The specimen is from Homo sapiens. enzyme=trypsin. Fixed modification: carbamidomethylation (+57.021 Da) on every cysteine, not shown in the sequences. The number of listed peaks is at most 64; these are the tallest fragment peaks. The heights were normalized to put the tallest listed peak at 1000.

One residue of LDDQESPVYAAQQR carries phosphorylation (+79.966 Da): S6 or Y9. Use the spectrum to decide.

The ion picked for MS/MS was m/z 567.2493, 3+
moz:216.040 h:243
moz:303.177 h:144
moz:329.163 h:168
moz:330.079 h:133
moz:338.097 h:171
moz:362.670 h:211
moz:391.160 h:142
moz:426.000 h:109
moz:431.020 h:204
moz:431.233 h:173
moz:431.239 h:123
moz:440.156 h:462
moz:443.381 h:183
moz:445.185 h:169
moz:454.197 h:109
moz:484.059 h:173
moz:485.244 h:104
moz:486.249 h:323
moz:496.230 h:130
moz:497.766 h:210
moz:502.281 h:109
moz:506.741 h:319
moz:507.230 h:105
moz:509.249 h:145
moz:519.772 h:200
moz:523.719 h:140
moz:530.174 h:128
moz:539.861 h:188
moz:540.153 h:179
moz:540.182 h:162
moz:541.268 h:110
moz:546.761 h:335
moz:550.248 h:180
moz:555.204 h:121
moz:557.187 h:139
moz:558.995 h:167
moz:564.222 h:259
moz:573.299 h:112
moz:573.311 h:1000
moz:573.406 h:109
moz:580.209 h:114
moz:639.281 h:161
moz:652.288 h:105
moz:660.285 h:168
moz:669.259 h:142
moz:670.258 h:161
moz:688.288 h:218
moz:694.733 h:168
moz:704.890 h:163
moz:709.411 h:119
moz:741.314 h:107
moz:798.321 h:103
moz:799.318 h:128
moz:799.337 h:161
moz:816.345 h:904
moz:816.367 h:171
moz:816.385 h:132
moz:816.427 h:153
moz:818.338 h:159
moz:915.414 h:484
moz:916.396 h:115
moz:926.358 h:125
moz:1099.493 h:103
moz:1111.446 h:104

There is a fit between y8++ at 506.741, y6 at 816.345 and y7 at 915.414 and Y9, and none between y8++ at 506.741, y6 at 816.345 and y7 at 915.414 and S6. The residue carrying it is Y9: LDDQESPVY(+79.97)AAQQR.

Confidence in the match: near certain
Matched peaks: 573.311 is y5 | 816.345 is y6 | 915.414 is y7 | 506.741 is y8++ | 688.288 is b6 | 550.248 is y9++ | 660.285 is a6 | 670.258 is b6-H2O | 303.177 is y2 | 799.318 is y6-NH3 | 431.239 is y3 | 454.197 is b4-H2O | 502.281 is y4 | 485.244 is y4-NH3 | 1099.493 is y9